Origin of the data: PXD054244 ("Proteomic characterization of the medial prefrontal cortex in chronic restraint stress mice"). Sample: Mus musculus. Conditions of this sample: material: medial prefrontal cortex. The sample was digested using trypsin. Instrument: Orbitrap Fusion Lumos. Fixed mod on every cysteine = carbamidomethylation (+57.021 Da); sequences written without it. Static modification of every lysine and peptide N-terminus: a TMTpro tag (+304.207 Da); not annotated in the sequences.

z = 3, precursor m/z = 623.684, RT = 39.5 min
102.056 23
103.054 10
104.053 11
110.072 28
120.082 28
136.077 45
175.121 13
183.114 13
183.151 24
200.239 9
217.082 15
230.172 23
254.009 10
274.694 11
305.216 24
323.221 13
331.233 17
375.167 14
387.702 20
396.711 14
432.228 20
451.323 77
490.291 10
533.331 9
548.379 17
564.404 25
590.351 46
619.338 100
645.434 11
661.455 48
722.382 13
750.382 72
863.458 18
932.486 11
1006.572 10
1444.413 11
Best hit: GAGEMLSEEPLK - 0.99
Modifications: only the fixed ones; Molecular formula: C69[13C]14H139N15[15N]4O26S; Bonds covered: 7 of 11; Neutral mass: 1868.030 Da
Annotated peaks:
102.056	Imm-E
104.053	Imm-M
217.082	internal SE
305.216	cleaved tag
331.233	y3(2+)
451.323	y1
490.291	b3
564.404	y2
619.338	b4
661.455	y3
722.382	a5
750.382	b5
863.458	b6
932.486	b7-H2O
1006.572	y6